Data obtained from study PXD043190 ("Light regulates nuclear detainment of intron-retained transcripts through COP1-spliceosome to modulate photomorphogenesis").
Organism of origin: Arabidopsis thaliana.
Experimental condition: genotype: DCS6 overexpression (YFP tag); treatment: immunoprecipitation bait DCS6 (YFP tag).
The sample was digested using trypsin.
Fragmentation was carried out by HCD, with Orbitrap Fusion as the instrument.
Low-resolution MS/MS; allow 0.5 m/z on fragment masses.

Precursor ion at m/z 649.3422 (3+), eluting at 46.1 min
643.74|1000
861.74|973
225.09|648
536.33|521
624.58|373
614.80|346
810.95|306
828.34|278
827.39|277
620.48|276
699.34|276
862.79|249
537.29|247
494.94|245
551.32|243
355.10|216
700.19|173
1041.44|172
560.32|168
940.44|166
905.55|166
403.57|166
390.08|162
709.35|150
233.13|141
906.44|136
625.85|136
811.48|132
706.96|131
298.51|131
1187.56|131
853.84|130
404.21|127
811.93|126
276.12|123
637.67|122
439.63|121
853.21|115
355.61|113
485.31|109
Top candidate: SHTNRLPVTIQYPYEK (0.99)
PTMs: none; Molecular formula: C88H136N24O26; Matched intensity: 58%; Bond coverage: 11 of 15; From protein: NAD(P)H-quinone oxidoreductase subunit I, chloroplastic (ndhI, P56755); Position in protein: 31-46; Peptide ends: one end was not made by the enzyme; Stretches of unproven order: N4-L6, P13-Y14, E15-K16
Annotation: 276.12 is y2, 536.33 is y4, 699.34 is y5, 827.39 is y6, 940.44 is y7, 1041.44 is y8, 810.95 is y13++, 861.74 is y14++, 620.48 is y15+++, 225.09 is b2, 709.35 is b6, 355.10 is b6++, 404.21 is b7++, 905.55 is b8, 560.32 is b10++, 624.58 is b11++, 494.94 is b9-H2O++, 551.32 is b10-H2O++, 537.29 is y4 M+1